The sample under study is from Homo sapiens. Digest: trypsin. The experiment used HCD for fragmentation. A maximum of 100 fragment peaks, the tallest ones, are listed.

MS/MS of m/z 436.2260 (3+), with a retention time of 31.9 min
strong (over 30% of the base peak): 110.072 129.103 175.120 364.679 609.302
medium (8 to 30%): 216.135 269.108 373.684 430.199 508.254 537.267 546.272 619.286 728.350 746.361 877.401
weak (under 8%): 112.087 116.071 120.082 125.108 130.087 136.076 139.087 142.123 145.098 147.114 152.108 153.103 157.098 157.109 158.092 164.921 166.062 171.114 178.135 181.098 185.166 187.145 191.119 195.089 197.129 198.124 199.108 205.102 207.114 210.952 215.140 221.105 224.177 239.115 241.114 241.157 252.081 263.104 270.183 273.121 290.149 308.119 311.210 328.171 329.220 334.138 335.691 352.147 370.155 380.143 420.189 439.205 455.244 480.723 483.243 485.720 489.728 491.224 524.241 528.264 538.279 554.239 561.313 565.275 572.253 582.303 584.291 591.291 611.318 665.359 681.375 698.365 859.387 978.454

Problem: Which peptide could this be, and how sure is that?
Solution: SKLTMHTAFDR (high, 99%)

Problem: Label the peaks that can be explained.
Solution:
- 175.120: y1
- 290.149: y2
- 508.254: y4
- 609.302: y5
- 746.361: y6
- 373.684: y6(2+)
- 877.401: y7
- 439.205: y7(2+)
- 978.454: y8
- 489.728: y8(2+)
- 546.272: y9(2+)
- 216.135: b2
- 329.220: b3
- 561.313: b5
- 698.365: b6
- 157.109: y1-H2O
- 158.092: y1-NH3
- 273.121: y2-NH3
- 420.189: y3-NH3
- 491.224: y4-NH3
- 591.291: y5-H2O
- 728.350: y6-H2O
- 364.679: y6-H2O(2+)
- 859.387: y7-H2O
- 430.199: y7-H2O(2+)
- 480.723: y8-H2O(2+)
- 537.267: y9-H2O(2+)
- 198.124: b2-H2O
- 199.108: b2-NH3
- 311.210: b3-H2O
- 187.145: int(LT-CO)
- 197.129: int(LT-H2O)
- 215.140: int(LT)
- 221.105: int(HT-H2O)
- 239.115: int(HT)
- 241.114: int(MH-CO)
- 263.104: int(FD)
- 269.108: int(MH)
- 352.147: int(TMH-H2O)
- 370.155: int(TMH)
- 483.243: int(LTMH)
- 110.072: imm H
- 112.087: imm R-NH3
- 120.082: imm F